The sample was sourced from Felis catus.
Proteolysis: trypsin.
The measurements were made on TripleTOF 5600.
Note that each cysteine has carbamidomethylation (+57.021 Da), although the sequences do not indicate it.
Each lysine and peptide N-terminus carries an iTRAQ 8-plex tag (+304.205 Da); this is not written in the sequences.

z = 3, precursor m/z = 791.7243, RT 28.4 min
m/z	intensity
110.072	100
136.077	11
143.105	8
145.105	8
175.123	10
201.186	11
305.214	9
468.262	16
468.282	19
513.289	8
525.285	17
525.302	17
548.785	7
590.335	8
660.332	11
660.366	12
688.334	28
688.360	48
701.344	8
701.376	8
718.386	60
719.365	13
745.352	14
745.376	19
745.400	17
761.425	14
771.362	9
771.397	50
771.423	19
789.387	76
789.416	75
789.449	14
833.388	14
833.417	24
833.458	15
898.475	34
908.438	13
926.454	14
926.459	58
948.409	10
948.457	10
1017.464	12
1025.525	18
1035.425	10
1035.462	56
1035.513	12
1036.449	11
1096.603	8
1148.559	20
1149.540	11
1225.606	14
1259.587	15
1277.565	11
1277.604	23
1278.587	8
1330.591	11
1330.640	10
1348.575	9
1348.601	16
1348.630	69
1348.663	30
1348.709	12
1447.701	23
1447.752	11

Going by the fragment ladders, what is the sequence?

Taking the precursor at m/z 791.7243 with its charge of 3+, we get a neutral mass of 2372.151 Da.

Take water plus a proton (19.018) as the start and read the y series from the C-terminus:
y 590.335: +571.317 = a stretch of undetermined residues
y 718.386: +128.051 = Q
y 833.417: +115.031 = D
y 948.457: +115.040 = D
y 1148.559: +200.102 = tentatively L/I + S, or T + V, order unknown
y 1277.604: +129.045 = E
y 1348.630: +71.026 = A
y 1447.701: +99.071 = V
MH+ minus the last y ion: 925.46 = a stretch of undetermined residues

Stepping through the b ions from the N-terminus, beginning from a proton (1.007):
b1 468.282: +467.275 = Y with the terminal +304.21
b2 525.302: +57.020 = G
b3 688.360: +163.058 = Y
b4 789.416: +101.056 = T
b5 926.459: +137.043 = H
b6 1025.525: +99.066 = V
b8 1225.606: +200.081 = tentatively A + E, order unknown

The steps fix YGYTHVAE[200.102 Da]DDQ[571.317 Da], where a mass stands for residues that they leave open.

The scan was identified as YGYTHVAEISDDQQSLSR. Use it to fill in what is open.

Gap 200.102 -> IS (200.116)
Gap 571.317 -> QSLSR (571.308)
Whole peptide: calculated 2372.155 Da, measured 2372.151.

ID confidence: 0.99
Assigned peaks: {"y5": 590.335, "y6": 718.386, "y7": 833.417, "y8": 948.457, "y9": 1035.462, "y10": 1148.559, "y11": 1277.604, "y12": 1348.630, "y13": 1447.701, "b1": 468.282, "b2": 525.302, "b3": 688.360, "b4": 789.416, "b5": 926.459, "b6": 1025.525, "b7 2+": 548.785, "b8": 1225.606, "y6-NH3": 701.344, "y9-H2O": 1017.464, "y11-H2O": 1259.587, "y12-H2O": 1330.640, "b4-H2O": 771.397, "a3": 660.366, "a5": 898.475, "immonium H": 110.072, "immonium Y": 136.077, "tag ion": 305.214}